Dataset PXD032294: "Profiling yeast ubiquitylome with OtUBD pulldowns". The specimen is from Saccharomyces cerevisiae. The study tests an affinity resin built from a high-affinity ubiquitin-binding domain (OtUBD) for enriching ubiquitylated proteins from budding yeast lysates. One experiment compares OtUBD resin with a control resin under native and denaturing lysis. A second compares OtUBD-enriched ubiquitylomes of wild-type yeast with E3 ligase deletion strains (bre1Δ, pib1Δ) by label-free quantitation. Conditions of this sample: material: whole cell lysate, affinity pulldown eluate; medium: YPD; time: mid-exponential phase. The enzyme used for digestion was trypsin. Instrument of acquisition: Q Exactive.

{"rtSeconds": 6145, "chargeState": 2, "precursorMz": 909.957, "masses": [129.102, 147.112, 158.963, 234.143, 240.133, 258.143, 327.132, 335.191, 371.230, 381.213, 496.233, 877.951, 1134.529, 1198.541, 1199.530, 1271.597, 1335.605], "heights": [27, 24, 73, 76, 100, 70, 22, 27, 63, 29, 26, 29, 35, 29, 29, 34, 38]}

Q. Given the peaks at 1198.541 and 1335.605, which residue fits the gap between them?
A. Here the gap is 137.064, a match for histidine (H) with its residue mass of 137.059.

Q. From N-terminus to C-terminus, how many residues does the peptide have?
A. Length: 16 residues.

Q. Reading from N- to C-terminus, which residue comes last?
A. Lysine (K)

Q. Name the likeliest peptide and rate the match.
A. GTVLLHNAQEM[Oxidation]LDFSK (prob. 99%)

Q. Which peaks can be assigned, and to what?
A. 129.102: y1-H2O | 147.112: y1 | 234.143: y2 | 240.133: b3-H2O | 258.143: b3 | 371.230: b4 | 381.213: y3 | 496.233: y4 | 877.951: precursor-CH4SO++ | 1198.541: y10 | 1271.597: y11-CH4SO | 1335.605: y11

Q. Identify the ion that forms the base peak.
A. The peak at m/z 240.133 is assigned to b3-H2O, which represents the first 3 residues (GTV), charge 1+ after loss of water.

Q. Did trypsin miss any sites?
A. There are none.

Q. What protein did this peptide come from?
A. T-complex protein 1 subunit theta (CCT8, P47079), residues 263 to 278.

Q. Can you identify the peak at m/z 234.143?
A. At m/z 234.143 the ion is y2, which denotes the last 2 residues (SK), charge 1+.